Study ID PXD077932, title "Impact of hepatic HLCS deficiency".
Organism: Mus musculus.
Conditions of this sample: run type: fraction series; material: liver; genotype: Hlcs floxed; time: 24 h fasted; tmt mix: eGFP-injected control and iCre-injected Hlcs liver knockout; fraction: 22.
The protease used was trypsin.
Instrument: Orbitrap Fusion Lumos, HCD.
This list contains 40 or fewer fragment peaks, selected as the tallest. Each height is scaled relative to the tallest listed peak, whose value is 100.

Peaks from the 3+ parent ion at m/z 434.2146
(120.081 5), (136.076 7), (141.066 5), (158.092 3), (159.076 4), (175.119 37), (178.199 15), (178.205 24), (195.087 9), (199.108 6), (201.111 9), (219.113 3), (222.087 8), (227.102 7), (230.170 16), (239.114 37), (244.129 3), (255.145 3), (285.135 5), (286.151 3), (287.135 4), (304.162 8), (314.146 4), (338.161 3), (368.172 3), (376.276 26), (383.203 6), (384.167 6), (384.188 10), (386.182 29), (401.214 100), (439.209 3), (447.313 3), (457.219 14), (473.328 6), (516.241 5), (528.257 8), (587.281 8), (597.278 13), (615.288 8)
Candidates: {"THFAASVADPER": "firm"}
Modified residues: none; Formula: C56H85N17O19; Precursor error: +0.9 ppm; Intensity explained: 72%; Bond coverage: 10 of 11; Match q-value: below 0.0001; From protein: Acyl-CoA synthetase short-chain family member 3, mitochondrial (Acss3, Q14DH7)
Marked peaks: [(175.119, "y1"), (304.162, "y2"), (401.214, "y3"), (201.111, "y3++"), (516.241, "y4"), (587.281, "y5"), (239.114, "b2"), (386.182, "b3"), (457.219, "b4"), (528.257, "b5"), (615.288, "b6"), (158.092, "y1-NH3"), (286.151, "y2-H2O"), (287.135, "y2-NH3"), (383.203, "y3-H2O"), (384.188, "y3-NH3"), (285.135, "y5-H2O++"), (368.172, "b3-H2O"), (439.209, "b4-H2O"), (597.278, "b6-H2O"), (141.066, "int AS-H2O"), (159.076, "int AS"), (199.108, "int PE-CO"), (219.113, "int FA"), (227.102, "int PE"), (120.081, "imm(F)")]